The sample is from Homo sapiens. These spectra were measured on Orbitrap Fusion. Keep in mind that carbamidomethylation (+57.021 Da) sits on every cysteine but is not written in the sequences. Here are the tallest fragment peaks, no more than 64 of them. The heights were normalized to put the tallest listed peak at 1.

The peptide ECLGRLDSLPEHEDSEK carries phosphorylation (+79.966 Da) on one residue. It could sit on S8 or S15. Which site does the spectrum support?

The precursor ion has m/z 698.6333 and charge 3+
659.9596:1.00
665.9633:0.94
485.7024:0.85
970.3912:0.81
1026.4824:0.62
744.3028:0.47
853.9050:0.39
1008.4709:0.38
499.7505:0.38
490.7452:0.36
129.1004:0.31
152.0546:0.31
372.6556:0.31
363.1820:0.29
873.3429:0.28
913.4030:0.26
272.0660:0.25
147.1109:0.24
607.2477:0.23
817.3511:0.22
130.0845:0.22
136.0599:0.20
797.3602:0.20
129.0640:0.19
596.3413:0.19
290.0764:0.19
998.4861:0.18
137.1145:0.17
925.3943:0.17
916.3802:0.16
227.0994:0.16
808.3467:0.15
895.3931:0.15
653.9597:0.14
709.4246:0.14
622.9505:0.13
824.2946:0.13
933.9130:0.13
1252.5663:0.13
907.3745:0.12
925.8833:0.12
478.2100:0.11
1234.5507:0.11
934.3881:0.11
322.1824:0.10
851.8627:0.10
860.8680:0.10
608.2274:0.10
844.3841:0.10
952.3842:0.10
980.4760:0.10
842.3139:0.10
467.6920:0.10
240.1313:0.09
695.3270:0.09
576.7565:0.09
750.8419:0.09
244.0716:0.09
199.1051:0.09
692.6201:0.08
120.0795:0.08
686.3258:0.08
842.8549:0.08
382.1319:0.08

S8, not S15, is consistent with y8^2+ at 485.7024, y6 at 744.3028 and y8 at 970.3912. Answer: S8 (ECLGRLDS[Phospho]LPEHEDSEK).

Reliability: 99%
Fragment annotation: 129.1004 -> y1-18, 130.0845 -> y1-17, 147.1109 -> y1, 199.1051 -> int(PE-28), 227.0994 -> int(PE), 272.0660 -> b2-18, 290.0764 -> b2, 363.1820 -> y3, 372.6556 -> y6^2+, 382.1319 -> int(HED), 478.2100 -> y4, 485.7024 -> y8^2+, 576.7565 -> y10-98^2+, 607.2477 -> y5, 608.2274 -> int(PEHED), 665.9633 -> prec-98^3+, 692.6201 -> prec-18^3+, 695.3270 -> b12-98^2+, 744.3028 -> y6, 797.3602 -> y14-98^2+, 817.3511 -> b14-98^2+, 844.3841 -> b7, 853.9050 -> y15-98^2+, 860.8680 -> b15-98^2+, 873.3429 -> y7, 913.4030 -> b8-98, 925.3943 -> b16-98^2+, 925.8833 -> b16-98^2+ iso1, 933.9130 -> y16-98^2+, 952.3842 -> y8-18, 970.3912 -> y8, 1026.4824 -> b9-98